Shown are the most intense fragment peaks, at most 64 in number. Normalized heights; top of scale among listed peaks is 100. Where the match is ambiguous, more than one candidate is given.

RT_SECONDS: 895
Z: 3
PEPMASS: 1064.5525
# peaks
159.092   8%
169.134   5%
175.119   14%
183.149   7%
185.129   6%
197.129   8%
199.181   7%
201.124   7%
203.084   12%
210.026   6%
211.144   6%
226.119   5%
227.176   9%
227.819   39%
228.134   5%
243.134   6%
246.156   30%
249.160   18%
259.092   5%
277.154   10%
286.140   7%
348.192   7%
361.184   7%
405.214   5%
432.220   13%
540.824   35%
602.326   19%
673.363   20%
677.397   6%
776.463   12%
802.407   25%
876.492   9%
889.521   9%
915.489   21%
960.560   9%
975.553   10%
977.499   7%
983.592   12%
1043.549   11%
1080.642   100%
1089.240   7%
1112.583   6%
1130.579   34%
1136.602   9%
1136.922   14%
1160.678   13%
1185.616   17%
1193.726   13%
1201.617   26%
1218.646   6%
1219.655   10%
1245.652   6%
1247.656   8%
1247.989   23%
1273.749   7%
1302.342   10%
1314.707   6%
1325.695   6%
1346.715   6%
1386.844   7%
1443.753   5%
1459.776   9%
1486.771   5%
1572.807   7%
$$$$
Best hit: LIVSTYQAVSGSGLSGVEELASQLEAGIADAR
How sure: 0.99
Could also be: none found
Mods: none
Theoretical neutral mass: 3190.6358 Da
Mass error: -0.0 ppm
Backbone bonds with an ion: 16 of 31
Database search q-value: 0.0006
Precursor neutral mass: 3190.636 Da
Stretches of unproven order: V3-A8, S10-E18, G27-I28
Fragment assignments: 175.119 (y1); 246.156 (y2); 361.184 (y3); 432.220 (y4); 602.326 (y6); 673.363 (y7); 802.407 (y8); 915.489 (y9); 1043.549 (y10); 1130.579 (y11); 1201.617 (y12); 1314.707 (y13); 1443.753 (y14); 227.176 (b2); 876.492 (b8); 975.553 (b9); 1245.652 (b13-H2O); 199.181 (a2); 286.140 (int. GVE)

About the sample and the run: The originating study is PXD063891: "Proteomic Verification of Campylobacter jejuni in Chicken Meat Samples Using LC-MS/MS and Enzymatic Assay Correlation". The sample: material: bacterial colonies isolated from retail chicken meat; medium: selective agar, microaerobic, 37 °C; extract: whole-cell lysate, in-gel trypsin digest. The proteins underwent trypsin digestion. Acquisition instrument: Orbitrap Exploris 240.